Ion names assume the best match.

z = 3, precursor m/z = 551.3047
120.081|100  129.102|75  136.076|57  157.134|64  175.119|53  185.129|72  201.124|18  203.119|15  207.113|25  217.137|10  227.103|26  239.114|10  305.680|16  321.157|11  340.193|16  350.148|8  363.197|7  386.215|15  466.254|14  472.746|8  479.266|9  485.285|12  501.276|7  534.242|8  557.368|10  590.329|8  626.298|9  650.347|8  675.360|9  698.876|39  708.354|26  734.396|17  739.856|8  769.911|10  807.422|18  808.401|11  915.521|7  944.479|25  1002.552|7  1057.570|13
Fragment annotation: 708.354 (y7), 807.422 (y8), 944.479 (y9), 472.746 (y9(2+)), 1057.570 (y10), 650.347 (y12(2+)), 698.876 (y13(2+)), 466.254 (y13(3+)), 734.396 (y14(2+)), 769.911 (y15(2+)), 185.129 (b2), 129.102 (y1-18), 201.124 (y2-17), 157.134 (a2), 590.329 (internal PEILH)
Candidate: IAAPEILHVTTSNSAK
P(correct): 0.99
Close rivals: n/a
Chemical formula: C72H122N20O24
Calculated mass: 1650.8941 Da
Bonds covered: 8 of 15
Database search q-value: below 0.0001
Protein match: Retroelement silencing factor 1 (Resf1, Q5DTW7)
Protein positions: 1078-1093
Taxon: Mus musculus
Stretches of unproven order: E5-I6, T10-K16

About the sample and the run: Sample: Mus musculus. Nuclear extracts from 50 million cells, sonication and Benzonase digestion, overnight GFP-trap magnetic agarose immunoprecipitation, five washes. Cleaved with trypsin. How were the spectra acquired? On Q Exactive HF-X, using HCD.